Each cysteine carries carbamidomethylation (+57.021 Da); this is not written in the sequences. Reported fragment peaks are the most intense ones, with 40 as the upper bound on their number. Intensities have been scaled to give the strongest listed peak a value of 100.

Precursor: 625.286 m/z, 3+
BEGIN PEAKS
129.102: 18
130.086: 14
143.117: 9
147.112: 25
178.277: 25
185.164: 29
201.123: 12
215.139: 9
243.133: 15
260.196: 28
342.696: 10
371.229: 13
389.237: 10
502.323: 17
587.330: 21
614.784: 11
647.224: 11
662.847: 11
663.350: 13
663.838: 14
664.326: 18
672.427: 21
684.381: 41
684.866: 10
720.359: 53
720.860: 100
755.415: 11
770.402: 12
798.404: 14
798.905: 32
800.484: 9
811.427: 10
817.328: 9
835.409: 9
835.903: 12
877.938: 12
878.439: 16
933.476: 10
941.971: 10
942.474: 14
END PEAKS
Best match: HSDFCLGCAAAPPAPFR, probability 90%
PTMs: only the fixed ones; Calculated monoisotopic mass: 1872.8400 Da; Intensity explained: 14%; Cleavages seen: 5 of 16; Stretches of unproven order: H1-C5, L6-G7, C8-A10, P13-R17
Peaks accounted for:
y5 587.330
y6 684.381
y6²⁺ 342.696
y7 755.415
b5 647.224
b7 817.328

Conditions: This sample is of Homo sapiens origin. Conditioned media from leader and follower cultures; label-free LC-MS/MS proteomics on Orbitrap Fusion Lumos, searched against human UniProtKB/Swiss-Prot. Sample conditions: material: conditioned medium; strain: leader subpopulation. Proteolysis: trypsin. Instrument = Thermo Orbitrap Fusion Lumos Tribrid; fragmentation = HCD.